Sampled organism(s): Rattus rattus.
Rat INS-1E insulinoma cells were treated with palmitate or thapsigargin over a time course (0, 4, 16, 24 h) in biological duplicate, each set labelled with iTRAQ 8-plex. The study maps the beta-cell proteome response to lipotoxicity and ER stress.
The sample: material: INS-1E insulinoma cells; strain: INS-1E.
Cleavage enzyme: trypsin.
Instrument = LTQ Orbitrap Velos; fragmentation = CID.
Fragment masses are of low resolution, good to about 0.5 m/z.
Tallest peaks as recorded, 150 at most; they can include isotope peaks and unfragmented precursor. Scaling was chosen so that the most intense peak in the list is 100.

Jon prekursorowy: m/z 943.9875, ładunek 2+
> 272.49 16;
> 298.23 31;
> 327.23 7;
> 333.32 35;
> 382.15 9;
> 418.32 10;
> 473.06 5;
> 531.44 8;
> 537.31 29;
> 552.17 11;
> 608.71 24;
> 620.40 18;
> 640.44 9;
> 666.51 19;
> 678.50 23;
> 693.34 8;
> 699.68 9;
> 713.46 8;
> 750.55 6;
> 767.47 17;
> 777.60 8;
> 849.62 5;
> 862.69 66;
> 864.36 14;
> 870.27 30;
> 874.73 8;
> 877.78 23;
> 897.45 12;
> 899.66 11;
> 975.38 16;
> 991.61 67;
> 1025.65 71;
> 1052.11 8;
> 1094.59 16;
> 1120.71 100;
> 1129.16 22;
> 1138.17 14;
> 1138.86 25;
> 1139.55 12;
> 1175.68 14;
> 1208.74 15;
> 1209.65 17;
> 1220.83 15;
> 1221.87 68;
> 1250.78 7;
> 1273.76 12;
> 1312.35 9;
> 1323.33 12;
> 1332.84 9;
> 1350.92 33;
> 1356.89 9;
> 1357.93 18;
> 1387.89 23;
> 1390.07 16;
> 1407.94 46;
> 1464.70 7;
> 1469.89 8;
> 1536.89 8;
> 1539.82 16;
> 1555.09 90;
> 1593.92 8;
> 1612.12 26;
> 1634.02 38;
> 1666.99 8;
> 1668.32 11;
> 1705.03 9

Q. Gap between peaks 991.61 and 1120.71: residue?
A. A residue mass of 129.04, that of glutamate (E), matches the observed gap of 129.10.

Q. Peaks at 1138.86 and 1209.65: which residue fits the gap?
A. gap=70.79; residue=alanine (A); residue mass=71.04

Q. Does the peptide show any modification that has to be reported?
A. Yes, the following: an iTRAQ 8-plex tag on the N-terminus.

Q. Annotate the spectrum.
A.
mz,ion
333.32,y3
537.31,y5
666.51,y6
767.47,y7
1025.65,y9
1138.86,y10
1209.65,y11
1356.89,y12
1469.89,y13
418.32,b1
531.44,b2
678.50,b3
862.69,b5
991.61,b6
1120.71,b7
1221.87,b8
1350.92,b9
1407.94,b10
1555.09,b11
1612.12,b12
750.55,y7-NH3
1332.84,b9-H2O
1390.07,b10-H2O
1536.89,b11-H2O
1593.92,b12-H2O

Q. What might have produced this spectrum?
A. [+304.2054]-LLFAIEETEGFGQE [0.99]